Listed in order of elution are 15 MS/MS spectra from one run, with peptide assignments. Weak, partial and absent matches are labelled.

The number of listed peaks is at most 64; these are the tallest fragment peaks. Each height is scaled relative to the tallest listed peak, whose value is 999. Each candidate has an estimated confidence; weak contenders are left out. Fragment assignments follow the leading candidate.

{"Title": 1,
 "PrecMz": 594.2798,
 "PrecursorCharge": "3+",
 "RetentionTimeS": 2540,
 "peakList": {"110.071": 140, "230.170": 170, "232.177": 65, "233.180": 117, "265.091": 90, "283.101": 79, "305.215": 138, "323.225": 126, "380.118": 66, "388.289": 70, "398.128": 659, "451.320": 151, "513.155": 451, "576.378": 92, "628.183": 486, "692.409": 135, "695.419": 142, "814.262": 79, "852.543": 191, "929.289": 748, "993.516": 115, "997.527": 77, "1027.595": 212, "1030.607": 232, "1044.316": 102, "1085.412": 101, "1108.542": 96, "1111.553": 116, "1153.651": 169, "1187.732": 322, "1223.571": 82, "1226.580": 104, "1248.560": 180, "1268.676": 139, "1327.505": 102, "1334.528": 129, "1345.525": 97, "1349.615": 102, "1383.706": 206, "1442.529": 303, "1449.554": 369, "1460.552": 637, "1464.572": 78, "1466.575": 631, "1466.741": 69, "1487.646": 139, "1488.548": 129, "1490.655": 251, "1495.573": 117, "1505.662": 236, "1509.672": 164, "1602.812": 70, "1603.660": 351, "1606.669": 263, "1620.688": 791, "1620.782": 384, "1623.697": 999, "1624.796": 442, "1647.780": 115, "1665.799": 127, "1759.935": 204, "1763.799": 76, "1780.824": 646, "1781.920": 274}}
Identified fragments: [(398.128, "y3 +QND(+21.98)"), (513.155, "y4 +D"), (628.183, "y5 +D"), (929.289, "y7 +WD"), (1044.316, "y8 +D"), (852.543, "b2 +(+304.21)-K(+304.21)D"), (1153.651, "b4 +WD"), (1268.676, "b5 +D"), (1383.706, "b6 +D"), (380.118, "y3-H2O"), (1780.824, "precursor"), (305.215, "tag ion")]
First choice: (+304.21)-K(+304.21)DWDDDQND, carrying a sodium ion in place of a proton (+21.982 Da) at an undetermined site 90%

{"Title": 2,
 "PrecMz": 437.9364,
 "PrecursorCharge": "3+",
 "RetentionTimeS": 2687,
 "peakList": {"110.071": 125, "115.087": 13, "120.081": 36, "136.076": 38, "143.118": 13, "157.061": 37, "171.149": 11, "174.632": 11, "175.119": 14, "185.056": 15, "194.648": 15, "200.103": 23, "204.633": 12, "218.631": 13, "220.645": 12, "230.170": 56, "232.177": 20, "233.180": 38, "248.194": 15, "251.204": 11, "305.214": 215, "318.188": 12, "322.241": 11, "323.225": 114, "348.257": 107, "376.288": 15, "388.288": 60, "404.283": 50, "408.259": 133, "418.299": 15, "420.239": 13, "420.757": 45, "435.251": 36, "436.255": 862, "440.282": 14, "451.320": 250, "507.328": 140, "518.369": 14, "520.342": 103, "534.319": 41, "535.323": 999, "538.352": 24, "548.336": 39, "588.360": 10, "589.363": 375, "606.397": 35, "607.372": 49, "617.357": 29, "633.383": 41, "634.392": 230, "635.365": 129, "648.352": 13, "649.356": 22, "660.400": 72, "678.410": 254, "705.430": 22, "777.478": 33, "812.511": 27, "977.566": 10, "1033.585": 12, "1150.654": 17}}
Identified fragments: [(451.320, "y1 +K(+304.21)"), (538.352, "y2 +S"), (607.372, "y3 +S(-18.01)"), (678.410, "y4 +A"), (777.478, "y5 +V"), (436.255, "b1 +(+304.21)-M"), (535.323, "b2 +V"), (634.392, "b3 +V"), (705.430, "b4 +A"), (520.342, "y2-H2O"), (589.363, "y3-H2O"), (660.400, "y4-H2O"), (408.259, "a1"), (507.328, "a2"), (606.397, "a3"), (157.061, "S(-18.01)S internal"), (305.214, "tag ion")]
First choice: (+304.21)-MVVAS(-18.01)SK(+304.21) 65% or (+304.21)-MVVASS(-18.01)K(+304.21) 20%
The peaks do not settle the modification site.

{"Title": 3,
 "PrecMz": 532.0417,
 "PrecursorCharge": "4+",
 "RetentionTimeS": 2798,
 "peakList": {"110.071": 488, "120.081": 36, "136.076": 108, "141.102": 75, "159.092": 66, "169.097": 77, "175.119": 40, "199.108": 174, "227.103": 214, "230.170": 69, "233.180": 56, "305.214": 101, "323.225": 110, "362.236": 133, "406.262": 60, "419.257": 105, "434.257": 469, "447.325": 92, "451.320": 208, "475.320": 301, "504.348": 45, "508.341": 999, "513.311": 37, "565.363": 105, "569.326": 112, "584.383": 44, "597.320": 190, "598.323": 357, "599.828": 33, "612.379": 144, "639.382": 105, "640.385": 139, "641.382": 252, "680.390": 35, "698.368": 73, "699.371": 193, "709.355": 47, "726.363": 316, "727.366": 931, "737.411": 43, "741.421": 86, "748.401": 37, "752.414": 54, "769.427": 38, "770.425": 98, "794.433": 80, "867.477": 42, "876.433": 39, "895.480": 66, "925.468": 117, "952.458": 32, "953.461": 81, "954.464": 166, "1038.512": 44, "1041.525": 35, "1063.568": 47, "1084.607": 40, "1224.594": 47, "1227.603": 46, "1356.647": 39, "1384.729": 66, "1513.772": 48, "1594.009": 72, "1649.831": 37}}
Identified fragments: [(451.320, "y1 +K(+304.21)"), (508.341, "y2 +G"), (565.363, "y3 +G"), (680.390, "y4 +D"), (737.411, "y5 +G"), (794.433, "y6 +G"), (895.480, "y7 +T"), (1063.568, "y9 +PA"), (362.236, "b1 +(+304.21)-G"), (305.214, "tag ion")]
First choice: (+304.21)-GRSPDELPATGGDGGK(+304.21) as its M+3 isotope 99%

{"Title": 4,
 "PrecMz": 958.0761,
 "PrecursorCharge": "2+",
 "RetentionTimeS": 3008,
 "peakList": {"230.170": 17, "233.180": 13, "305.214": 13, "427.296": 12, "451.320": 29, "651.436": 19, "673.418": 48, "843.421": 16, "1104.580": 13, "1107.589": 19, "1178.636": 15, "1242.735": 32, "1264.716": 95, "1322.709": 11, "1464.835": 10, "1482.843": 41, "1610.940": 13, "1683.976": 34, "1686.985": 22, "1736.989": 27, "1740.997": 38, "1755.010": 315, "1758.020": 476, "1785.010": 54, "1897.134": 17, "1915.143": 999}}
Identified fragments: [(451.320, "y1 +K(+304.21)"), (651.436, "y3 +LS"), (1178.636, "y7"), (1264.716, "b5"), (1464.835, "b7 +LS"), (1915.143, "precursor"), (305.214, "tag ion")]
First choice: (+304.21)-K(+304.21)YQVDLSK(+304.21) + a sodium ion in place of a proton (+21.982 Da) (site open) 40%

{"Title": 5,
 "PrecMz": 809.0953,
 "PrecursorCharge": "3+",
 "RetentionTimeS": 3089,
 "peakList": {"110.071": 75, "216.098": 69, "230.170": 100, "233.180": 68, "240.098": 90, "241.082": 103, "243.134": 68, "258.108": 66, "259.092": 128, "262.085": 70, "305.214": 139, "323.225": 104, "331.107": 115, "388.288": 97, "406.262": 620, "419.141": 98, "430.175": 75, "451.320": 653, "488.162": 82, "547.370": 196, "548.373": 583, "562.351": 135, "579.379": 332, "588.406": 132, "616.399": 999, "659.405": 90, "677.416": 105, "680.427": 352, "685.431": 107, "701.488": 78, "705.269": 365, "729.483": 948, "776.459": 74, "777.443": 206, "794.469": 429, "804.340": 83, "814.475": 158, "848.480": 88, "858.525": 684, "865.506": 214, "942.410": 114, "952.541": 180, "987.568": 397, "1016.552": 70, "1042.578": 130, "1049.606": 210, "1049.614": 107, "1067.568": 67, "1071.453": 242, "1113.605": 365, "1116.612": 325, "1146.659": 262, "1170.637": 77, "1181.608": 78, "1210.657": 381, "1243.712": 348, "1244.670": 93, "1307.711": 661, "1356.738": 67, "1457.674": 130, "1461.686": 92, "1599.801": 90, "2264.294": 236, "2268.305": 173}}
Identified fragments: [(451.320, "y1 +K(+304.21)"), (579.379, "y2 +Q"), (680.427, "y3 +T"), (794.469, "y4 +N"), (865.506, "y5 +A"), (952.541, "y6 +S"), (1067.568, "y7 +N(+0.98)"), (1181.608, "y8 +N"), (406.262, "b1 +(+304.21)-T"), (616.399, "b3 +PI"), (729.483, "b4 +I"), (858.525, "b5 +E"), (987.568, "b6 +E"), (1116.612, "b7 +E"), (1244.670, "b8 +Q"), (562.351, "y2-NH3"), (776.459, "y4-H2O"), (777.443, "y4-NH3"), (848.480, "y5-NH3"), (588.406, "a3"), (701.488, "a4"), (216.098, "NT internal"), (240.098, "EQ-H2O internal"), (241.082, "EE-H2O internal"), (243.134, "IE internal"), (258.108, "EQ internal"), (259.092, "EE internal"), (305.214, "tag ion")]
First choice: (+304.21)-TPIIEEEQNN(+0.98)SANTQK(+304.21) 90% or (+304.21)-TPIIEEEQN(+0.98)NSANTQK(+304.21) 10%
The peaks do not settle the modification site.

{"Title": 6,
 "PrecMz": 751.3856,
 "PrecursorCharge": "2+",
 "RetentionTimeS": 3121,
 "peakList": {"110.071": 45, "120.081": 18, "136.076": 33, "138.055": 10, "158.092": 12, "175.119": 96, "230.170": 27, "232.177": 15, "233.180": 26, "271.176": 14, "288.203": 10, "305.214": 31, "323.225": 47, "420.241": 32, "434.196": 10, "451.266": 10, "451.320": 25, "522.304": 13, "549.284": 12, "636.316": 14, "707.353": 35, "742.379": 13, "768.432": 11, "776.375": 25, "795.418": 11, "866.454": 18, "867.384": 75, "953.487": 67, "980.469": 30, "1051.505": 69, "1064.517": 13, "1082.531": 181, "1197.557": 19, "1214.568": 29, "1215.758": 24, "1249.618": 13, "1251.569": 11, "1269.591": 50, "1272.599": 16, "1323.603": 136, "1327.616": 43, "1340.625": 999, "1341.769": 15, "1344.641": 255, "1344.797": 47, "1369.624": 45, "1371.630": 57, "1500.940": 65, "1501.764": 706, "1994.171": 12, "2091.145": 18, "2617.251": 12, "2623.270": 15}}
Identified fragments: [(175.119, "y1 +R"), (288.203, "y2 +I"), (451.266, "y3 +Y"), (522.304, "y4 +A"), (795.418, "y6 +C(+57.02)I"), (866.454, "y7 +A"), (953.487, "y8 +S"), (1082.531, "y9 +E"), (420.241, "b1 +(+304.21)-D"), (549.284, "b2 +E"), (636.316, "b3 +S"), (707.353, "b4 +A"), (867.384, "b5 +C(+57.02)"), (980.469, "b6 +I"), (1051.505, "b7 +A"), (1214.568, "b8 +Y"), (158.092, "y1-NH3"), (271.176, "y2-NH3"), (1064.517, "y9-H2O"), (742.379, "precursor-H2O++"), (1501.764, "precursor"), (136.076, "immonium Y"), (305.214, "tag ion")]
First choice: (+304.21)-DESAC(+57.02)IAYIR 99%

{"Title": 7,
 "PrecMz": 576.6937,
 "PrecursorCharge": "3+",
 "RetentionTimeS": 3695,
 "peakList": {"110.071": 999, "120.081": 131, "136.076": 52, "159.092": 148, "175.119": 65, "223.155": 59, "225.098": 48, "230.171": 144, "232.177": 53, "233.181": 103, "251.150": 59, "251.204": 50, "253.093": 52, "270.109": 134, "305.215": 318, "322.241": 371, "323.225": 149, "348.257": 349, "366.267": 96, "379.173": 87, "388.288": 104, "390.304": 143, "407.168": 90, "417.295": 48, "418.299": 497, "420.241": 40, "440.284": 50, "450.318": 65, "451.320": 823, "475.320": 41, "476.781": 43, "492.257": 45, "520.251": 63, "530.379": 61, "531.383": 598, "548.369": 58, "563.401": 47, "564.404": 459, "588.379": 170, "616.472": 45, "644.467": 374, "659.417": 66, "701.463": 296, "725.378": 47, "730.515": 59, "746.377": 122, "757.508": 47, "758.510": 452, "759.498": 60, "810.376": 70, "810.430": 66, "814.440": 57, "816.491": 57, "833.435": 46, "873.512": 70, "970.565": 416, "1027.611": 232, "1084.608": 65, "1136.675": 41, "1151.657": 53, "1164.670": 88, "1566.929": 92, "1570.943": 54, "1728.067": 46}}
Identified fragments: [(451.320, "y1 +K(+304.21)"), (564.404, "y2 +L"), (701.463, "y3 +H"), (816.491, "y4 +N(+0.98)"), (873.512, "y5 +G"), (970.565, "y6 +P"), (1084.608, "y7 +N"), (418.299, "b1 +(+304.21)-I"), (531.383, "b2 +L"), (644.467, "b3 +I"), (758.510, "b4 +N"), (1027.611, "b7 +PGN(+0.98)"), (1164.670, "b8 +H"), (390.304, "a1"), (616.472, "a3"), (730.515, "a4"), (1136.675, "a8"), (1728.067, "precursor"), (223.155, "HL-CO internal"), (225.098, "N(+0.98)H-CO internal"), (251.150, "HL internal"), (253.093, "N(+0.98)H internal"), (270.109, "PGN(+0.98) internal"), (407.168, "PGN(+0.98)H internal"), (520.251, "PGN(+0.98)HL internal"), (110.071, "immonium H"), (305.215, "tag ion")]
First choice: (+304.21)-ILINPGN(+0.98)HLK(+304.21) 99%

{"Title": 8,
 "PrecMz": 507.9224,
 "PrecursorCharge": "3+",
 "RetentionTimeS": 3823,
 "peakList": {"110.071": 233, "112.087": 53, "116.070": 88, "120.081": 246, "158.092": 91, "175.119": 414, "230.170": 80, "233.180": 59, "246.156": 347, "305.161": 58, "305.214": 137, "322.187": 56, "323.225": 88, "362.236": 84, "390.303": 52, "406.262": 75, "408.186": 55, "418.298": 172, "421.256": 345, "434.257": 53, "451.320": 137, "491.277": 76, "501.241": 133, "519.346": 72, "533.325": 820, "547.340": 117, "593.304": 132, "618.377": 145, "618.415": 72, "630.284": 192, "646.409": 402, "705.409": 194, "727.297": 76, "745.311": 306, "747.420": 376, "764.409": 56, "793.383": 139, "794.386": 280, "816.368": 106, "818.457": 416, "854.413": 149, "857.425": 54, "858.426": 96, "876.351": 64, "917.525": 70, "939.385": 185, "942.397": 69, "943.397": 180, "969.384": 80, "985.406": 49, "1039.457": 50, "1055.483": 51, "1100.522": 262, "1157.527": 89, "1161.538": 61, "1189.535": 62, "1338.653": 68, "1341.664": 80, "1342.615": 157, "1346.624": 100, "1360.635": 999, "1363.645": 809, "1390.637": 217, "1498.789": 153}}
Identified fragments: [(175.119, "y1 +R"), (246.156, "y2 +A"), (501.241, "y5 +GT(-18.01)D"), (630.284, "y6 +E"), (745.311, "y7 +D"), (876.351, "y8 +M"), (418.298, "b1 +(+304.21)-L"), (533.325, "b2 +D"), (646.409, "b3 +L"), (158.092, "y1-NH3"), (727.297, "y7-H2O"), (390.303, "a1"), (618.415, "a3"), (112.087, "immonium R-NH3"), (305.214, "tag ion")]
First choice: (+304.21)-LDLMDEGT(-18.01)DAR 65% or (+304.21)-LDLMDEGTD(-18.01)AR 20%
The peaks do not settle the modification site.

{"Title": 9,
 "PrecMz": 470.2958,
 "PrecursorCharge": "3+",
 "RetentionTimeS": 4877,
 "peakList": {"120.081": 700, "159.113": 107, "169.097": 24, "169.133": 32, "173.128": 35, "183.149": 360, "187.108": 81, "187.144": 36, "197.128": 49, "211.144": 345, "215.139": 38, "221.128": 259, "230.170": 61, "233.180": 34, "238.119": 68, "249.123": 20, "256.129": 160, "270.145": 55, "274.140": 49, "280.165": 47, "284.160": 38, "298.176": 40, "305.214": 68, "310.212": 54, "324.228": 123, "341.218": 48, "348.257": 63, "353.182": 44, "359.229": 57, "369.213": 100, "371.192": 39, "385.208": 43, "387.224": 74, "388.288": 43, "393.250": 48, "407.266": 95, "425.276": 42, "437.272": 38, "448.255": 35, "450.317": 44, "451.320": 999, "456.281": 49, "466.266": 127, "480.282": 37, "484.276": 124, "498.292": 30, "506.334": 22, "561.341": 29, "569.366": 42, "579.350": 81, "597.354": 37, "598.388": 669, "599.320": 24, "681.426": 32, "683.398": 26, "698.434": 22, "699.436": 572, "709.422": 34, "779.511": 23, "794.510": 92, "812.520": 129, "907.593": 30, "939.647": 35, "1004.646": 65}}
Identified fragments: [(451.320, "y1 +K(+304.21)"), (598.388, "y2 +F"), (699.436, "y3 +T"), (812.520, "y4 +I"), (437.272, "y9+++"), (187.108, "b2 +VS"), (274.140, "b3 +S"), (387.224, "b4 +L"), (484.276, "b5 +P"), (681.426, "y3-H2O"), (341.218, "y3-H2O++"), (794.510, "y4-H2O"), (907.593, "y5-H2O"), (1004.646, "y6-H2O"), (169.097, "b2-H2O"), (256.129, "b3-H2O"), (369.213, "b4-H2O"), (466.266, "b5-H2O"), (579.350, "b6-H2O"), (159.113, "a2"), (359.229, "a4"), (456.281, "a5"), (183.149, "LP-CO internal"), (187.144, "IT-CO internal"), (197.128, "IT-H2O internal"), (211.144, "LP internal"), (215.139, "IT internal"), (221.128, "TF-CO internal"), (249.123, "TF internal"), (280.165, "SLP-H2O internal"), (298.176, "SLP internal"), (324.228, "LPI internal"), (385.208, "SSLP internal"), (425.276, "PIIT internal"), (120.081, "immonium F"), (305.214, "tag ion")]
First choice: VSSLPIITFK(+304.21) 99%

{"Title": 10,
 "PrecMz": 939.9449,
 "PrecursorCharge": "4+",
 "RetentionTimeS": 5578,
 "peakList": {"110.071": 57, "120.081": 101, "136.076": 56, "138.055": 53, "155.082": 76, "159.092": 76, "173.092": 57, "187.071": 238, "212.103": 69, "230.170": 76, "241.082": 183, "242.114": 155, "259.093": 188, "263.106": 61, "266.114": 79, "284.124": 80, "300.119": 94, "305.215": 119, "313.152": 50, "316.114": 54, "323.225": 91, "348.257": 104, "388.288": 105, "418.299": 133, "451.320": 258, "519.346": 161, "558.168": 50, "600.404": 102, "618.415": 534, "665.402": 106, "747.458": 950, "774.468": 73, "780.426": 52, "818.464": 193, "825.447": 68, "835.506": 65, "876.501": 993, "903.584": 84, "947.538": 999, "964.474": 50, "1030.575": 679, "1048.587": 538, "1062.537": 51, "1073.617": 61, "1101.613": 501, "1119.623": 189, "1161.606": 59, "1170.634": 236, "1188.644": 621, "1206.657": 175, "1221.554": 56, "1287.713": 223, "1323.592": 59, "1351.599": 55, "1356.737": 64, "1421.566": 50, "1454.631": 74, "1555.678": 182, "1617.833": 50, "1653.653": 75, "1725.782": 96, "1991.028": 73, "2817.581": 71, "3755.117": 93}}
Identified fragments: [(1421.566, "y9"), (1653.653, "y11 +TM"), (418.299, "b1 +(+304.21)-L"), (519.346, "b2 +T"), (618.415, "b3 +V"), (747.458, "b4 +E"), (876.501, "b5 +E"), (947.538, "b6 +A"), (1048.587, "b7 +T"), (1119.623, "b8 +A"), (1206.657, "b9 +S"), (1991.028, "b18"), (187.071, "y2-H2O"), (316.114, "y3-H2O"), (1323.592, "y9-H3PO4"), (1454.631, "y10-H3PO4"), (1555.678, "y11-H3PO4"), (1725.782, "y13-H3PO4"), (600.404, "b3-H2O"), (1030.575, "b7-H2O"), (1101.613, "b8-H2O"), (1188.644, "b9-H2O"), (1287.713, "b10-H2O"), (1617.833, "b14-H2O"), (155.082, "AT-H2O internal"), (173.092, "AT internal"), (241.082, "EE-H2O internal"), (259.093, "EE internal"), (665.402, "TMK(+304.21) internal"), (780.426, "TMK(+304.21)D internal"), (305.215, "tag ion")]
First choice: (+304.21)-LTVEEATASVSEGGGLQGITMK(+304.21)DS(+79.97)DEEEEG 80%

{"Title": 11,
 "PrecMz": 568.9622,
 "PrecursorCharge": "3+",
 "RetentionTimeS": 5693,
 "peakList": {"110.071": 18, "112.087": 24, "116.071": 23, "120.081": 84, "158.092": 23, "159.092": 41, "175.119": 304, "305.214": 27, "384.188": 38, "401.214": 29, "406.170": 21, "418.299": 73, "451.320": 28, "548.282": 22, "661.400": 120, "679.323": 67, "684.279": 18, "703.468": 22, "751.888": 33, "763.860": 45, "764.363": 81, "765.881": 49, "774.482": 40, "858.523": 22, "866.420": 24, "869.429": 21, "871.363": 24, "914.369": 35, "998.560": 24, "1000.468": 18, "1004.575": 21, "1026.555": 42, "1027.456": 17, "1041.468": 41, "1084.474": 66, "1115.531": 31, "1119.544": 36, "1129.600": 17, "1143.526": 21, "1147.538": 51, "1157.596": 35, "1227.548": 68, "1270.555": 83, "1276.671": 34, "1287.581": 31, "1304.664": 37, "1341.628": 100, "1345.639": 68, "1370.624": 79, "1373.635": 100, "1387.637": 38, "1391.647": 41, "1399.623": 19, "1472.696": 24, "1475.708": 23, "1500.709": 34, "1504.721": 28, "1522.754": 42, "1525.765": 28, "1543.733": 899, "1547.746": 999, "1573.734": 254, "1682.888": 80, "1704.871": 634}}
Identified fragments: [(175.119, "y1 +R"), (401.214, "y3 +PE"), (548.282, "y4 +F"), (679.323, "y5 +M"), (1287.581, "y10"), (418.299, "b1 +(+304.21)-L"), (661.400, "b3 +WG"), (774.482, "b4 +L"), (1026.555, "b6 +TE(+21.98)"), (1157.596, "b7 +M"), (1304.664, "b8 +F"), (158.092, "y1-NH3"), (384.188, "y3-NH3"), (914.369, "y7-NH3"), (1027.456, "y8-NH3"), (1084.474, "y9-NH3"), (1270.555, "y10-NH3"), (998.560, "a6"), (1129.600, "a7"), (1276.671, "a8"), (1704.871, "precursor"), (112.087, "immonium R-NH3"), (120.081, "immonium F"), (159.092, "immonium W"), (305.214, "tag ion")]
First choice: (+304.21)-LWGLTEMFPER with a sodium ion in place of a proton (+21.982 Da); the site is not settled 90%

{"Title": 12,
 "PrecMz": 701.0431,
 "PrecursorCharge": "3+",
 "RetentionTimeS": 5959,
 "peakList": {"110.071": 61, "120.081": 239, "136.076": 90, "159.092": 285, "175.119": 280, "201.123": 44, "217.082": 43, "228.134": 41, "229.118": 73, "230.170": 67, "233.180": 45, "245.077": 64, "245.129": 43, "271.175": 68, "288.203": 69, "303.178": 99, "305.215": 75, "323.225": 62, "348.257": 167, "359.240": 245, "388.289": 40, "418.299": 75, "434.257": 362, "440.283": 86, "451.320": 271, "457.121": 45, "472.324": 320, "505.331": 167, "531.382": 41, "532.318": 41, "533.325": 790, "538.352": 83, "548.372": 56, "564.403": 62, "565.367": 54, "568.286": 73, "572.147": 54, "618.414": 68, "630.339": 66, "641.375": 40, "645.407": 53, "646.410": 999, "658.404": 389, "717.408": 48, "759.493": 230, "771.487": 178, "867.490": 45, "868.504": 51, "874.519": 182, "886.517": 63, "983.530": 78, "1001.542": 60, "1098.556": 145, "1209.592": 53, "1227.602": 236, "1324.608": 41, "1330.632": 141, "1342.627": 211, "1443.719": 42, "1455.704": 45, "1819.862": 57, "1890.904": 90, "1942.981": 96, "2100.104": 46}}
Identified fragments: [(175.119, "y1 +R"), (288.203, "y2 +L"), (359.240, "y3 +A"), (472.324, "y4 +I"), (658.404, "y5 +W"), (771.487, "y6 +L"), (886.517, "y7 +D"), (1001.542, "y8 +D"), (1098.556, "y9 +D(-18.01)"), (1227.602, "y10 +E"), (1342.627, "y11 +D"), (1455.704, "y12 +L"), (434.257, "b1 +(+304.21)-E"), (533.325, "b2 +V"), (646.410, "b3 +L"), (759.493, "b4 +L"), (874.519, "b5 +D"), (1330.632, "b9"), (1443.719, "b10 +L"), (271.175, "y2-NH3"), (641.375, "y5-NH3"), (868.504, "y7-H2O"), (983.530, "y8-H2O"), (1209.592, "y10-H2O"), (1324.608, "y11-H2O"), (505.331, "a2"), (618.414, "a3"), (201.123, "LD-CO internal"), (217.082, "DE-CO internal"), (229.118, "LD internal"), (245.077, "DE internal"), (457.121, "DED(-18.01)D internal"), (159.092, "immonium W"), (305.215, "tag ion")]
First choice: (+304.21)-EVLLDED(-18.01)DDLWIALR 60% or (+304.21)-EVLLDEDD(-18.01)DLWIALR 15% or (+304.21)-EVLLDE(-18.01)DDDLWIALR 5% or (+304.21)-EVLLDEDDD(-18.01)LWIALR 5%
The peaks do not settle the modification site.

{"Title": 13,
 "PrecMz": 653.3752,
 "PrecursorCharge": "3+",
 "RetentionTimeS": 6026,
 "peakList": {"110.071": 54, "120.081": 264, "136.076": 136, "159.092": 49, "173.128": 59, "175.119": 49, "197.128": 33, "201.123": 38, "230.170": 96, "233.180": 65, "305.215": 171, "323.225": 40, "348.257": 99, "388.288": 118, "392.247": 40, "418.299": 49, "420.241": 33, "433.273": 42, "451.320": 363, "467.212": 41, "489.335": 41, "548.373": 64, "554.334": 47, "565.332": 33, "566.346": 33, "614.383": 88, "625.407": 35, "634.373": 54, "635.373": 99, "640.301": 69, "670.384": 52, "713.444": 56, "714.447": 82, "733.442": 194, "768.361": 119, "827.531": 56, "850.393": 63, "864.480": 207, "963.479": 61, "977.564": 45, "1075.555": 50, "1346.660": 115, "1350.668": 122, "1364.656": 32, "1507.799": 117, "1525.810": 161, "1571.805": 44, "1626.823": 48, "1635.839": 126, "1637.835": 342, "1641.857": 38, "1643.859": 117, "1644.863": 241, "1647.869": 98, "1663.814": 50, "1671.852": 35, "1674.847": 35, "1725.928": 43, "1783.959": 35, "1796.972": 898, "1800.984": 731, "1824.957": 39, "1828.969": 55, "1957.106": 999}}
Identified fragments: no assignments
First choice: unidentified

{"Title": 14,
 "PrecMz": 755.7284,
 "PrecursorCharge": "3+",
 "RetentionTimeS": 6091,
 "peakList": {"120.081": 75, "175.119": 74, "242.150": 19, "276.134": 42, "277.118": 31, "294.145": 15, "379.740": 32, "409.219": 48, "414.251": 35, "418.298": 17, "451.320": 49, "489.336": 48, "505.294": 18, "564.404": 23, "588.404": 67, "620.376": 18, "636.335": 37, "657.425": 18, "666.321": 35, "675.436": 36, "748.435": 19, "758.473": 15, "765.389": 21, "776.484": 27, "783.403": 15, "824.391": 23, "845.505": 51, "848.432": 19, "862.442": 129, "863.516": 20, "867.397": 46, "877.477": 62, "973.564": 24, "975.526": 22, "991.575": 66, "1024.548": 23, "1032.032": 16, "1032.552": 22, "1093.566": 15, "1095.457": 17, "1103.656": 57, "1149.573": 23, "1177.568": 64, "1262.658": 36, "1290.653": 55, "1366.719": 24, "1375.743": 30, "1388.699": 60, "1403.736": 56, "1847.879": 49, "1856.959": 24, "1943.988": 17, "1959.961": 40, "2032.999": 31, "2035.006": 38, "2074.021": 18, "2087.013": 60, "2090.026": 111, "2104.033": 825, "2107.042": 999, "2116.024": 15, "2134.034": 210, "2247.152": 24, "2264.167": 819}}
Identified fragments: no assignments
First choice: unknown

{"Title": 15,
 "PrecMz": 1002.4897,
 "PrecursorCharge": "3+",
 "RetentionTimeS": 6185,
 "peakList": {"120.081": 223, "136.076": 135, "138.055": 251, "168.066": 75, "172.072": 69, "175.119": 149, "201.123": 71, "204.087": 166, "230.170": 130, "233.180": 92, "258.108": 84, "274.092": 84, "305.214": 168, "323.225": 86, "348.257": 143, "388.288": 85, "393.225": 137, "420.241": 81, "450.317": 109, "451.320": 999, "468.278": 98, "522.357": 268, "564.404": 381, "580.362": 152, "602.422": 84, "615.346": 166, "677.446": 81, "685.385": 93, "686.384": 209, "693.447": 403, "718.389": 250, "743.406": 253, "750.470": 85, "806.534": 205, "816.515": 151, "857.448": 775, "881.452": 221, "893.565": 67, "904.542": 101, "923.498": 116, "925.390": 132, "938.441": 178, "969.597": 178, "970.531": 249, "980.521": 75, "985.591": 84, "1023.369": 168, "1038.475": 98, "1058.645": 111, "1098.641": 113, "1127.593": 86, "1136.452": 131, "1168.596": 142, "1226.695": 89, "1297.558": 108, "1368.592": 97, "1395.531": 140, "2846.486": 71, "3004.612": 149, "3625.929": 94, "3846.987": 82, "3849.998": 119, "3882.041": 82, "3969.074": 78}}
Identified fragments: [(451.320, "y1 +K(+304.21)"), (564.404, "y2 +L"), (693.447, "y3 +E"), (806.534, "y4 +L"), (969.597, "y5 +Y"), (1098.641, "y6 +E"), (1226.695, "y7 +Q"), (1023.369, "b6"), (1136.452, "b7 +L"), (1395.531, "b10 +SDG"), (1127.593, "y18-H3PO4++"), (925.390, "b6-H3PO4"), (1038.475, "b7-H3PO4"), (1297.558, "b10-H3PO4"), (1368.592, "b11-H3PO4"), (136.076, "immonium Y"), (305.214, "tag ion")]
First choice: (+304.21)-SM(+15.99)DS(+79.97)SDLSDGAVTLQEYLELK(+304.21) 50% or (+304.21)-SM(+15.99)DSS(+79.97)DLSDGAVTLQEYLELK(+304.21) 40% or (+304.21)-S(+79.97)M(+15.99)DSSDLSDGAVTLQEYLELK(+304.21) 5%
The peaks do not settle the modification site.

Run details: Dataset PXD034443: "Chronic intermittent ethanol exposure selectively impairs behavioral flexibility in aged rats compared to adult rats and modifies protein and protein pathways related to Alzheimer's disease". Organism of origin: Rattus norvegicus. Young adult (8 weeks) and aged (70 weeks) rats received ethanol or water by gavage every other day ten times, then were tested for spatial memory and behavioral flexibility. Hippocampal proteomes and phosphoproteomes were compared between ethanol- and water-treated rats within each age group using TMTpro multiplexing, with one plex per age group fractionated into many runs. Peptides were produced with trypsin as the protease. Spectra were acquired on Q Exactive HF.